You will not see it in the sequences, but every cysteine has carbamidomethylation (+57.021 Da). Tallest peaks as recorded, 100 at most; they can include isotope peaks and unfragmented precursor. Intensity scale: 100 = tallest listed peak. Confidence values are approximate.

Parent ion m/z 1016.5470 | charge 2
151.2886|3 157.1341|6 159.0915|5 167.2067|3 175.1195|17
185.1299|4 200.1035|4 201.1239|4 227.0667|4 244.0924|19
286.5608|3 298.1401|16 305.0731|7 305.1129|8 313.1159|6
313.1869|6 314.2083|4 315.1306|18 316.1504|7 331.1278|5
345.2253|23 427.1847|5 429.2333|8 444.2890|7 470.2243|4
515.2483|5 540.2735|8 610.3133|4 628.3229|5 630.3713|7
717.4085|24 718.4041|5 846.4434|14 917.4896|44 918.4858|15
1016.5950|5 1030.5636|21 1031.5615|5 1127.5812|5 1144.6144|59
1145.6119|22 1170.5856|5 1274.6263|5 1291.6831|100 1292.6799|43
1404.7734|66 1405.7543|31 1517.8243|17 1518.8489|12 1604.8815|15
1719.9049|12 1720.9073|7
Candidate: LAQDSLLFNLAESWVGLR 0.99
Theoretical neutral mass: 2031.0789 Da | Cleavages seen: 15 of 17 | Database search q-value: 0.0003 | Protein match: Coatomer subunit epsilon (SMACR_02690, A0A8S9A5W7) | Protein positions: 163-180 | Precursor neutral mass: 2031.079 Da
Assignments: y11 at 1291.6831; y12 at 1404.7734; y10 at 1144.6144; y8 at 917.4896; y11 13C at 1292.6799; y6 at 717.4085; y3 at 345.2253; y10 13C at 1145.6119; y9 at 1030.5636; int. QD at 244.0924; int. AQD at 315.1306; y1 at 175.1195; y13 at 1517.8243; int. DSL-H2O at 298.1401; y8 13C at 918.4858; y14 at 1604.8815; y7 at 846.4434; y15 at 1719.9049; int. DSLL at 429.2333; y4 at 444.2890; int. DSL at 316.1504; y5 at 630.3713; y15 13C at 1720.9073; a2 at 157.1341; int. QDS-H2O at 313.1159; b3 at 313.1869; y9 13C at 1031.5615; imm W at 159.0915; b5 at 515.2483; b6 at 628.3229; int. QDS at 331.1278; y10-NH3 at 1127.5812; int. SL at 201.1239; int. AQ at 200.1035; b6-H2O at 610.3133; int. SLL at 314.2083; b2 at 185.1299

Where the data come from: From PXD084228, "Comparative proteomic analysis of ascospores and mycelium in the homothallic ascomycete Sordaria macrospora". The sample derives from Sordaria macrospora. Recorded for this sample: genotype: wild type; medium: SWG medium. For digestion, trypsin was used. Run on Q Exactive HF, fragmented with HCD.